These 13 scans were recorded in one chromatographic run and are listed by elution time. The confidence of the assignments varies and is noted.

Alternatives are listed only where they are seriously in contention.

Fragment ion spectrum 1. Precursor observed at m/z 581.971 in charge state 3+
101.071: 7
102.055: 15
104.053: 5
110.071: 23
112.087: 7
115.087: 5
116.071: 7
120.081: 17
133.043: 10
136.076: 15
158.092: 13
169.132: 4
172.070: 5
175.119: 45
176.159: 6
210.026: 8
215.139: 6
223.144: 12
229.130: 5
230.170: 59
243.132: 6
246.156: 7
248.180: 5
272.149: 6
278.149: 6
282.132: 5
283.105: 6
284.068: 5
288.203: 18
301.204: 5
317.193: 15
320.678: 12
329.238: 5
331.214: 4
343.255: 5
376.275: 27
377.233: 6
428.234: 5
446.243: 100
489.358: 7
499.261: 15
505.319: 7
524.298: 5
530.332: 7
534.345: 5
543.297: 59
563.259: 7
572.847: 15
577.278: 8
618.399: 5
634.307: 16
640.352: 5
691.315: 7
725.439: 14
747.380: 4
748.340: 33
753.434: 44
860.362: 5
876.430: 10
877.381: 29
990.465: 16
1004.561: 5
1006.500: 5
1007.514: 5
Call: (tmt)-TDPPIIEGNMEAAR via the M+1 peak (confident)
Ion assignments:
102.06	imm E
104.05	imm M
112.09	imm R-NH3
158.09	y(1)-NH3
172.07	internal GN
175.12	y(1)
215.14	internal IE-CO
229.13	y(2)-NH3
230.17	intact tag
243.13	internal IE
246.16	y(2)
317.19	y(3)
331.21	b(1)
428.23	b(2)-H2O
446.24	b(2)
543.30	b(3)
577.28	y(5)
640.35	b(4)
691.32	y(6)
725.44	a(5)
748.34	y(7)
753.43	b(5)
860.36	y(8)-NH3
877.38	y(8)
990.47	y(9)

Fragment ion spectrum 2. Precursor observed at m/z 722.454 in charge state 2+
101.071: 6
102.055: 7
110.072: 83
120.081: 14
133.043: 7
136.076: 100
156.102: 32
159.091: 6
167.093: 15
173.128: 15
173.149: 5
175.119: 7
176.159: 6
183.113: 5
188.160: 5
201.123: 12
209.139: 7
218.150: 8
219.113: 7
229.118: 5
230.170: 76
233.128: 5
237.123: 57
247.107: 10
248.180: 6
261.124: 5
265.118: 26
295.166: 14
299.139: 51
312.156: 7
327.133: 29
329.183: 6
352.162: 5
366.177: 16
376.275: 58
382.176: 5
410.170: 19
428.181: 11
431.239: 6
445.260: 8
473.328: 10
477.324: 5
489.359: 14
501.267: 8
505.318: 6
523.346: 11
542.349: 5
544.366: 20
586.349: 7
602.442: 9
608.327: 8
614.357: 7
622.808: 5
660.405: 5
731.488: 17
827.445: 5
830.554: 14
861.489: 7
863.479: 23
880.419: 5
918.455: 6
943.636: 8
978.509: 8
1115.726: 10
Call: ALC(cam)RLVELLK(tmt) (fairly confident)
Ion assignments:
102.06	imm E
133.04	imm C(cam)
230.17	intact tag
376.28	y(1)
489.36	y(2)
602.44	y(3)
731.49	y(4)
830.55	y(5)
943.64	y(6)

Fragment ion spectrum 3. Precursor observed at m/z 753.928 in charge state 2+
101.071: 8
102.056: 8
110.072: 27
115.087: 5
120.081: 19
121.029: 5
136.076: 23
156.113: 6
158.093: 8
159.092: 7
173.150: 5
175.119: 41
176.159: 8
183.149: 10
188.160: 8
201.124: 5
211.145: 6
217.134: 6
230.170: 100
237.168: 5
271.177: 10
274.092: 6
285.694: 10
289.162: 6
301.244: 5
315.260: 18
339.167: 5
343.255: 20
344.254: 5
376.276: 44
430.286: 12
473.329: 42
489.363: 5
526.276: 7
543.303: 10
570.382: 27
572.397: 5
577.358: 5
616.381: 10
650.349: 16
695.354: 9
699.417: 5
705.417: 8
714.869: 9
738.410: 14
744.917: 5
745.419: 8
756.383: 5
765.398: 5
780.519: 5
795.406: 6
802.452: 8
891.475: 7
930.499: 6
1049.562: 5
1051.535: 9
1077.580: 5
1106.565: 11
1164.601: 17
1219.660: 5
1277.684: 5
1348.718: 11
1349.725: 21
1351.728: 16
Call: (tmt)-LSFQGESAGLLR (confident)
Ion assignments:
101.07	imm Q
102.06	imm E
120.08	imm F
158.09	y(1)-NH3
175.12	y(1)
230.17	intact tag
271.18	y(2)-NH3
315.26	a(1)
343.26	b(1)
430.29	b(2)
577.36	b(3)
616.38	y(6)
705.42	b(4)
744.92	prec-H2O(2+)
745.42	y(7)
802.45	y(8)
891.48	b(6)
930.50	y(9)
1049.56	b(8)
1077.58	y(10)
1106.57	b(9)
1164.60	y(11)
1219.66	b(10)

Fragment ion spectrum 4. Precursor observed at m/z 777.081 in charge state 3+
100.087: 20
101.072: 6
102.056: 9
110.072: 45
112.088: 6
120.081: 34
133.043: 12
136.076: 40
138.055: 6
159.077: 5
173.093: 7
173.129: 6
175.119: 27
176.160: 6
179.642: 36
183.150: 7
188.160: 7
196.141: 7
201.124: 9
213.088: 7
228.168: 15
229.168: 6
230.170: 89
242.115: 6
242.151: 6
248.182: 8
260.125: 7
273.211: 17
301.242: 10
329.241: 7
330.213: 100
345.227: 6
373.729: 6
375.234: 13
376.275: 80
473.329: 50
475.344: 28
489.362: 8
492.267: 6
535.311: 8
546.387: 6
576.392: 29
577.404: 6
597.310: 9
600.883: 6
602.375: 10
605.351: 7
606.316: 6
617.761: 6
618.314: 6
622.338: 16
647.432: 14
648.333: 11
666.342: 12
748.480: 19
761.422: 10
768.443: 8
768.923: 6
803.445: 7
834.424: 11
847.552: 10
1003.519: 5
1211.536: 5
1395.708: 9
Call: TGTLQSNFC(cam)SSSLVVTATVK(tmt) (fairly confident)
Ion assignments:
101.07	imm Q
120.08	imm F
133.04	imm C(cam)
159.08	b(2)
230.17	intact tag
242.12	b(3)-H2O
260.13	b(3)
376.28	y(1)
475.34	y(2)
576.39	y(3)
647.43	y(4)
748.48	y(5)
847.55	y(6)

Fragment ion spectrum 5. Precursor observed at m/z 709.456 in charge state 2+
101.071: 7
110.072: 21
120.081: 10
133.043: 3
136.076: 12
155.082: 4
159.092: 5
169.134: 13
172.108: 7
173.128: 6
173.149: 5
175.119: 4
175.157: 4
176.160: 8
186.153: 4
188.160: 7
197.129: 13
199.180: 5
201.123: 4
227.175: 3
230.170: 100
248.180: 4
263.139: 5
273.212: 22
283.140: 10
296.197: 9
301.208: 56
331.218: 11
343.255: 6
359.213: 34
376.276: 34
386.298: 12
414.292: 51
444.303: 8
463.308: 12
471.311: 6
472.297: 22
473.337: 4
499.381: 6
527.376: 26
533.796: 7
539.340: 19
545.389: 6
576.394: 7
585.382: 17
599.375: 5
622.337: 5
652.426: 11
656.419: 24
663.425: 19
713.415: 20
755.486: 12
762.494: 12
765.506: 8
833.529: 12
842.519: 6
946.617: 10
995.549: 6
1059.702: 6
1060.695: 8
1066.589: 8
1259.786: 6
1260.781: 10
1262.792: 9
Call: (tmt)-EILAVSLSK(tmt) (confident)
Ion assignments:
230.17	intact tag
331.22	a(1)
359.21	b(1)
376.28	y(1)
444.30	a(2)
463.31	y(2)
472.30	b(2)
576.39	y(3)
585.38	b(3)
656.42	b(4)
663.43	y(4)
755.49	b(5)
762.49	y(5)
833.53	y(6)
842.52	b(6)
946.62	y(7)
1059.70	y(8)

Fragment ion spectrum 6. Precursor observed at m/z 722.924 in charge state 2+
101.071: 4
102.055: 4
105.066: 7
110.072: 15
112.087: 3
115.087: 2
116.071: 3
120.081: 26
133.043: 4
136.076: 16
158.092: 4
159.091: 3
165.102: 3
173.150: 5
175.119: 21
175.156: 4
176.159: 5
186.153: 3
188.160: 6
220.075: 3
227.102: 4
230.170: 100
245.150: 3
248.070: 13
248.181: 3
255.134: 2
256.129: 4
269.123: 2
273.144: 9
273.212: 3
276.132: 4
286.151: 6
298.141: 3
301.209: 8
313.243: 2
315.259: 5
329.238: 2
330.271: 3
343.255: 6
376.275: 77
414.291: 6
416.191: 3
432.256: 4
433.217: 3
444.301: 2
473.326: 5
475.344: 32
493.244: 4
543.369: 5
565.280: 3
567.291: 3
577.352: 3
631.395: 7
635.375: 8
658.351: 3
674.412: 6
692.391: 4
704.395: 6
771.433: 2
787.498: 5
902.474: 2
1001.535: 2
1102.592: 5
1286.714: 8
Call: (tmt)-ITVMIPEAVSR (fairly confident)
Ion assignments:
102.06	imm E
112.09	imm R-NH3
158.09	y(1)-NH3
175.12	y(1)
230.17	intact tag
315.26	a(1)
343.26	b(1)
432.26	y(4)
444.30	b(2)
543.37	b(3)
658.35	y(6)
674.41	b(4)
771.43	y(7)
787.50	b(5)
902.47	y(8)
1001.54	y(9)
1102.59	y(10)

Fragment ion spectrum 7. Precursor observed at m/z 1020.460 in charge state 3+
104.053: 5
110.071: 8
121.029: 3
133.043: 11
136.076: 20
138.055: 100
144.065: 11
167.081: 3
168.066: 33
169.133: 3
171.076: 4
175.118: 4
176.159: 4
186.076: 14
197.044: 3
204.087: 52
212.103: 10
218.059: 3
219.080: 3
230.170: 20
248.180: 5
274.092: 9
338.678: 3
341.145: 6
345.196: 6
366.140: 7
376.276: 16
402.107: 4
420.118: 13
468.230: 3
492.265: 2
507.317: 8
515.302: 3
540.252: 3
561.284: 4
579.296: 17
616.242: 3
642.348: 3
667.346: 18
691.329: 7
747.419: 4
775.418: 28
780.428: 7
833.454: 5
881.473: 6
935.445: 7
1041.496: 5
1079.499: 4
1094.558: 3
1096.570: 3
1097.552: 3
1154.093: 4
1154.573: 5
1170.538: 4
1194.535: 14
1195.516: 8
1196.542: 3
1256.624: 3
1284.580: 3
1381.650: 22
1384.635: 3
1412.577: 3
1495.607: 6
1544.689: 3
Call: (tmt)-DFSPVC(cam)GSDMSTYPNEC(cam)TLC(cam)MK(tmt) via the M+2 peak (confident)
Ion assignments:
104.05	imm M
133.04	imm C(cam)
136.08	imm Y
230.17	intact tag
341.15	internal PNE
345.20	b(1)
376.28	y(1)
420.12	internal C(cam)GSD
492.27	b(2)
507.32	y(2)
561.28	b(3)-H2O
579.30	b(3)
616.24	internal PVC(cam)GSD
667.35	y(3)
691.33	y(9)(2+)
747.42	a(5)
775.42	b(5)
780.43	y(4)
881.47	y(5)
935.45	b(6)
1041.50	y(6)
1079.50	b(8)
1170.54	y(7)
1194.54	b(9)
1284.58	y(8)
1381.65	y(9)
1412.58	b(11)
1544.69	y(10)

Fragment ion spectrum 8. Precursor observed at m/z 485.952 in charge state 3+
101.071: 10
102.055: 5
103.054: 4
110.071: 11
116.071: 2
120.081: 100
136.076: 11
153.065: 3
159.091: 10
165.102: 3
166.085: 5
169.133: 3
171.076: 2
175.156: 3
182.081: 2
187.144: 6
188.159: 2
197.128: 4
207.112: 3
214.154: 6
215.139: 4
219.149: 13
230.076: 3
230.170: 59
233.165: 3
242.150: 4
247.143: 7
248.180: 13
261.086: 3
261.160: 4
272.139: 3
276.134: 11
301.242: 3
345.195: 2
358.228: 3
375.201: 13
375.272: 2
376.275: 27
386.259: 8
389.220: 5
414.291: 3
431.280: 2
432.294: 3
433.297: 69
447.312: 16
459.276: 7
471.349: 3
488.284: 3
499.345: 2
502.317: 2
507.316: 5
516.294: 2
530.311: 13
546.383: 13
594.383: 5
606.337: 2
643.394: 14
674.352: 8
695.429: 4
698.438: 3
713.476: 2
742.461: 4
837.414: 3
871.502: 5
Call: VFQLFSSTLGK(tmt) (confident)
Ion assignments:
101.07	imm Q
120.08	imm F
187.14	internal TL-CO
197.13	internal TL-H2O
214.15	internal QL-CO
215.14	internal TL
219.15	a(2)
230.17	intact tag
233.17	internal LF-CO
242.15	internal QL
247.14	b(2)
261.16	internal LF
276.13	internal FQ
375.20	b(3)
376.28	y(1)
389.22	internal FQL
433.30	y(2)
488.28	b(4)
546.38	y(3)

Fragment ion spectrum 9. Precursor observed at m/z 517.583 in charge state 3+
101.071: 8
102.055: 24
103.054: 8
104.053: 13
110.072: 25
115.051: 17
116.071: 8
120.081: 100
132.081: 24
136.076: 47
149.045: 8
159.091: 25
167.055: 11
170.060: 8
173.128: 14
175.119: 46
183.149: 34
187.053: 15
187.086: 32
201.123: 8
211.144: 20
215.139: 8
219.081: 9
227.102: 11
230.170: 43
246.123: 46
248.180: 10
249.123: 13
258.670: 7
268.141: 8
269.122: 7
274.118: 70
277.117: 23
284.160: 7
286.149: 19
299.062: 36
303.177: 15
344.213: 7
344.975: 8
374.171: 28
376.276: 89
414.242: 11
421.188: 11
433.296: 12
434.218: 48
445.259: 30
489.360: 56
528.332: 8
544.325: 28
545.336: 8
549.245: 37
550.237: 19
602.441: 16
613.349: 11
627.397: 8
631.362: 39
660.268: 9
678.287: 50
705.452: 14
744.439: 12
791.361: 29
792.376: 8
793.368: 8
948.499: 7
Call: SWFEPLLEDMQR (confident)
Ion assignments:
101.07	imm Q
102.06	imm E
104.05	imm M
120.08	imm F
159.09	imm W
175.12	y(1)
246.12	a(2)
274.12	b(2)
286.15	y(2)-NH3
303.18	y(2)
374.17	internal FEP
421.19	b(3)
434.22	y(3)
549.25	y(4)
678.29	y(5)

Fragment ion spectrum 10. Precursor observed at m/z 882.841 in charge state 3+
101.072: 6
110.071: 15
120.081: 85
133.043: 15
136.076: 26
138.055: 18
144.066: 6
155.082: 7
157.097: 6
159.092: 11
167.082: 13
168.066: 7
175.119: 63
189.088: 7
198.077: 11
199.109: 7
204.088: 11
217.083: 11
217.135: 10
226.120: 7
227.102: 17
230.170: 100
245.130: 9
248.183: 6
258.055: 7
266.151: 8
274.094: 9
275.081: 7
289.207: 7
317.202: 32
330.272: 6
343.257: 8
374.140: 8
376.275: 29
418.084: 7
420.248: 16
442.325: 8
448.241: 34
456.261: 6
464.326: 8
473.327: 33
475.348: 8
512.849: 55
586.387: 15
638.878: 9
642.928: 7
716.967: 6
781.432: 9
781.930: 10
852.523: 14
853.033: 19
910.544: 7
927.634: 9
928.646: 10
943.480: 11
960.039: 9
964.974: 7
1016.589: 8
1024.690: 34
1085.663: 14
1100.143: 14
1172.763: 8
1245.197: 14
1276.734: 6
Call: (tmt)-SMPPSVDFNK(tmt)PFLIIIVDR (leaning)
Ion assignments:
120.08	imm F
175.12	y(1)
230.17	intact tag
289.21	a(1)
317.20	b(1)
420.25	a(2)
448.24	b(2)
781.43	b(10)(2+)
781.93	b(10)(2+)+i
852.52	y(12)(2+)
943.48	b(7)
960.04	b(13)(2+)
1016.59	b(14)(2+)
1085.66	y(9)
1100.14	y(17)(2+)

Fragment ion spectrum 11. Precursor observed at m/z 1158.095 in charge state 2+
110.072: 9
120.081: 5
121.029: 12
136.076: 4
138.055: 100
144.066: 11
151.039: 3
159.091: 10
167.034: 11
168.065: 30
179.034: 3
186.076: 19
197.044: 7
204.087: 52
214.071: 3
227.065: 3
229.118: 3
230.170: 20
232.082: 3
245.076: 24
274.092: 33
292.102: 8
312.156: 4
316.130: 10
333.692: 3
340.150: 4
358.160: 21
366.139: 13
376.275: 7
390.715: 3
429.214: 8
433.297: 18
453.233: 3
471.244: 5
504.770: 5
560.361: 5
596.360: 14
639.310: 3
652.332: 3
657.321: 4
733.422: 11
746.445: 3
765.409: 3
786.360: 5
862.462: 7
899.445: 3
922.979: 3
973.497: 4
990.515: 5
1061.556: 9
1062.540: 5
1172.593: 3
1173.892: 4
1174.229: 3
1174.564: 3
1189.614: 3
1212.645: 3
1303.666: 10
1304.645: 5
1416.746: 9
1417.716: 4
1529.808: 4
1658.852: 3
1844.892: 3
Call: EDLIWELLNQAQEHYGK(tmt) (confident)
Ion assignments:
110.07	imm H
136.08	imm Y
159.09	imm W
227.07	b(2)-H2O
230.17	intact tag
245.08	b(2)
340.15	b(3)-H2O
358.16	b(3)
376.28	y(1)
429.21	internal IWE
433.30	y(2)
453.23	b(4)-H2O
471.24	b(4)
596.36	y(3)
639.31	b(5)-H2O
652.33	y(9)(2+)
657.32	b(5)
733.42	y(4)
765.41	y(11)(2+)
786.36	b(6)
862.46	y(5)
899.45	b(7)
922.98	y(13)(2+)
973.50	y(6)-NH3
990.52	y(6)
1061.56	y(7)
1172.59	y(8)-NH3
1189.61	y(8)
1303.67	y(9)
1416.75	y(10)
1529.81	y(11)
1658.85	y(12)

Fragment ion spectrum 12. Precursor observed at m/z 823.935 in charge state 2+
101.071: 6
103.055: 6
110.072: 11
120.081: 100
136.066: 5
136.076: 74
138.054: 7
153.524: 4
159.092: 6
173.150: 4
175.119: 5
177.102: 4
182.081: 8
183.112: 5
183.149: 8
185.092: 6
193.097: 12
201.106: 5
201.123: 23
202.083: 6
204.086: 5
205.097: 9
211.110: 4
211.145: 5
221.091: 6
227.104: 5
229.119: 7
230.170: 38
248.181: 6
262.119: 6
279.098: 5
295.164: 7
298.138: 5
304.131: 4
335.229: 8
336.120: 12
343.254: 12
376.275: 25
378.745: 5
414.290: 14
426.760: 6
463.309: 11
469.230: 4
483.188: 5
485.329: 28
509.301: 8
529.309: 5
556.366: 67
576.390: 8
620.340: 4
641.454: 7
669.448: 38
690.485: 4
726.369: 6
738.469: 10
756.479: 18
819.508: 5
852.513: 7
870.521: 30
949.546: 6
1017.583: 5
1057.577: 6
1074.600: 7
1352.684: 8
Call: (tmt)-LAAAISNFGYDLY (confident)
Ion assignments:
120.08	imm F
136.08	imm Y
177.10	internal FG-CO
182.08	y(1)
183.11	internal IS-H2O
193.10	internal GY-CO
201.12	internal IS
202.08	internal SN
205.10	internal FG
221.09	internal GY
229.12	internal DL
230.17	intact tag
262.12	internal NF
279.10	internal YD
295.16	y(2)
336.12	internal GYD
343.25	b(1)
414.29	b(2)
483.19	internal FGYD
485.33	b(3)
556.37	b(4)
641.45	a(5)
669.45	b(5)
738.47	b(6)-H2O
756.48	b(6)
852.51	b(7)-H2O
870.52	b(7)
1017.58	b(8)
1057.58	b(9)-NH3
1074.60	b(9)
1352.68	b(11)

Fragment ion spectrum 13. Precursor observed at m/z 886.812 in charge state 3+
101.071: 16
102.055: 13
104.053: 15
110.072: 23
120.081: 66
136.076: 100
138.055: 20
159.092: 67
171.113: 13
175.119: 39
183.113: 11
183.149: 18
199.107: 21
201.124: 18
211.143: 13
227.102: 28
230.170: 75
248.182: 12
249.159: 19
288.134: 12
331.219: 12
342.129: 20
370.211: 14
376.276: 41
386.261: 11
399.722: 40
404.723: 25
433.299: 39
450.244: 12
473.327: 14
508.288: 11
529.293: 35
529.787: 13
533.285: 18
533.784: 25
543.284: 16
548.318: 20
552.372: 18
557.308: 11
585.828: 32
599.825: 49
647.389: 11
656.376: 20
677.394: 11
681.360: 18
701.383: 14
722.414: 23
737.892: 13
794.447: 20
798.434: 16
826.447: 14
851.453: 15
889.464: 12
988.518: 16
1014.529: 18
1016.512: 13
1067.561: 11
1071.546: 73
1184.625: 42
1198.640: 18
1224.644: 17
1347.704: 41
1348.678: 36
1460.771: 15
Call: IPPK(tmt)MDTWLYLGYEYVTALR (fairly confident)
Ion assignments:
102.06	imm E
104.05	imm M
136.08	imm Y
159.09	imm W
175.12	y(1)
183.15	a(2)
211.14	b(2)
230.17	intact tag
552.37	internal PPK(tmt)
599.83	b(8)(2+)
656.38	b(9)(2+)
701.38	internal PK(tmt)MD
722.41	y(6)
737.89	b(10)(2+)
794.45	b(11)(2+)
798.43	internal PPK(tmt)MD
851.45	y(7)
1014.53	y(8)
1071.55	y(9)
1184.63	y(10)
1198.64	b(8)
1224.64	y(18)(2+)
1347.70	y(11)
1460.77	y(12)

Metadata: Sample from Canis lupus familiaris. Cerebrospinal fluid proteomes of healthy dogs, dogs with idiopathic epilepsy with or without antiepileptic medication, and dogs with seizures due to structural brain abnormalities were compared. Individual samples were TMT-labelled and multiplexed with a pooled internal standard. CSF proteins (35 µg) reduced, alkylated, acetone-precipitated, trypsin-digested, TMT sixplex labelled with pooled internal standard; nanoLC on 50 cm PepMap C18, 120 min gradient, Q Exactive Plus positive mode DDA Top8 with HCD. Sample conditions: material: cerebrospinal fluid. Enzyme: trypsin. Spectrometer: Q Exactive Plus.